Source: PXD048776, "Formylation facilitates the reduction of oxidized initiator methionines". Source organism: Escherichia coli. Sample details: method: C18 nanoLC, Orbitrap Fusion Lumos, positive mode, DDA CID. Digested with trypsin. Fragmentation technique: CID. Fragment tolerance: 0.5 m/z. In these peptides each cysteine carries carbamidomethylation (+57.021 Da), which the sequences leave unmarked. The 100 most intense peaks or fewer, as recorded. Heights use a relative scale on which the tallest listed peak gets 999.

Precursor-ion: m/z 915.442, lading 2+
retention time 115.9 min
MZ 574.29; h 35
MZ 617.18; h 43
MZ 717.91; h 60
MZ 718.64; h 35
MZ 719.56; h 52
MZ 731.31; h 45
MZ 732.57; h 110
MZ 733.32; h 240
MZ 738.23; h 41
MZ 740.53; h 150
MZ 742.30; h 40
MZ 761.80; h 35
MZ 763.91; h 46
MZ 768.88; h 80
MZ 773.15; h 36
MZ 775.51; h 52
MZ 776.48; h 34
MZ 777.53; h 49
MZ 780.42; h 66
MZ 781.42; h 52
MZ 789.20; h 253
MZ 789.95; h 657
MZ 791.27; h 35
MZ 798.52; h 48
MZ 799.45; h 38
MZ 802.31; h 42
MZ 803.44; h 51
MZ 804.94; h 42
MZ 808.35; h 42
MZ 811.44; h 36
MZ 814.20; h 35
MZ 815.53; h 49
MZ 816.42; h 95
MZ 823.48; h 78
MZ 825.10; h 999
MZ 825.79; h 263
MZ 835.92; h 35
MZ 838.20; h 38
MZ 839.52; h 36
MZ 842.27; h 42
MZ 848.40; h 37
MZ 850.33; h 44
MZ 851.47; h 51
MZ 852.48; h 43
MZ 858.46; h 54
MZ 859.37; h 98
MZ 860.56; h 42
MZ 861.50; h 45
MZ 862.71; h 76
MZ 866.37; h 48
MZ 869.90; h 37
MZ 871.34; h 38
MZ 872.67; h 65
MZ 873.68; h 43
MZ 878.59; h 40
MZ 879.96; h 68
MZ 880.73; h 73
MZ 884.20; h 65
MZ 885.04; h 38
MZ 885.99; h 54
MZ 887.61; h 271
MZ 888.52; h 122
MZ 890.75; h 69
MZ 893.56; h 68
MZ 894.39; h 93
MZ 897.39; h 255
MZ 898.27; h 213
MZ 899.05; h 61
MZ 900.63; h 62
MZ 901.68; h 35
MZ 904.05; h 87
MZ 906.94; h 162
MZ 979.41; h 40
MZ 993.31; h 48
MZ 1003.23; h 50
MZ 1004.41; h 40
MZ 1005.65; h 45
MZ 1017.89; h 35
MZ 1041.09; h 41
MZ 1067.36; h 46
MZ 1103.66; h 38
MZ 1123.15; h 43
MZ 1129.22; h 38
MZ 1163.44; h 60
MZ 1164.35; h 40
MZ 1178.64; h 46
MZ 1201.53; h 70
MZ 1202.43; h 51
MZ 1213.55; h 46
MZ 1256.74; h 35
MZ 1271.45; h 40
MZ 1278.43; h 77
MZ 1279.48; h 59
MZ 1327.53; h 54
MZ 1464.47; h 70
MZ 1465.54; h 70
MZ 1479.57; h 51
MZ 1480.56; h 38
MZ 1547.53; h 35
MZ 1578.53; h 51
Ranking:
* LAVGLYDGM(ox)NLDWLAY 65%
Observed mass: 1828.869 Da
What each peak is:
  617.18 b6
  789.20 b8
  894.39 y7
  1163.44 b11
  1164.35 b11 13C
  1278.43 b12
  1279.48 b12 13C
  1464.47 b13
  1465.54 b13 13C